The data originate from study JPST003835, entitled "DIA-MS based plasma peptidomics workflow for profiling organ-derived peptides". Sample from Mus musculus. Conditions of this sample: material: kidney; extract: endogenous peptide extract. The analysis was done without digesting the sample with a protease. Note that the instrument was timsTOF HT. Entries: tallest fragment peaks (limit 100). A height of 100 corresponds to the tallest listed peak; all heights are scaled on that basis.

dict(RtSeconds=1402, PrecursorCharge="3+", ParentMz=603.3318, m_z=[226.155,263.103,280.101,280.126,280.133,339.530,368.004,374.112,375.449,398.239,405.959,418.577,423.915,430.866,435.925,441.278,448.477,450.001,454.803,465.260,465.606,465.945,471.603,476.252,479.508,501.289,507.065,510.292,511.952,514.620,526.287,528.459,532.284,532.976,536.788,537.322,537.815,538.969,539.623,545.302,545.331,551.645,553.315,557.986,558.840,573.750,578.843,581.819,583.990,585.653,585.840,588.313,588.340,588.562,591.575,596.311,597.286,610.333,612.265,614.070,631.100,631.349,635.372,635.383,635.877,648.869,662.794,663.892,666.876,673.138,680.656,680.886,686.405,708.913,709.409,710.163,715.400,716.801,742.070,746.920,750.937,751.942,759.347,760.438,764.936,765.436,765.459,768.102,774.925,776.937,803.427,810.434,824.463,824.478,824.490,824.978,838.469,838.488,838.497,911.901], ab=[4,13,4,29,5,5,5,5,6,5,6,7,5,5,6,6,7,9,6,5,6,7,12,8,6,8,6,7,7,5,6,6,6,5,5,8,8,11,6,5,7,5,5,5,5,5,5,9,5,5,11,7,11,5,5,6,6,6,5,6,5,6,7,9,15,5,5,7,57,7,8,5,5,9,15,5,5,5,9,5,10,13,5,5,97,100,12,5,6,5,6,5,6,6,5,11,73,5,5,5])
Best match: GTTPGKGGQKHLGLPVFN
Confidence: highly likely
Chemical formula: C81H130N24O23; Intensity explained: 40%; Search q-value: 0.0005; Protein match: Succinate--CoA ligase [ADP/GDP-forming] subunit alpha, mitochondrial (Suclg1, Q9WUM5); Location: 85-102; Order not shown by the fragments: G1-L12
Explained peaks:
263.103,y_2-NH3
280.126,y_2
476.252,y_4
581.819,b_12++
610.333,b_13++
666.876,b_14++
715.400,b_15++
764.936,b_16++
765.436,b_16++ M+1
838.469,b_17++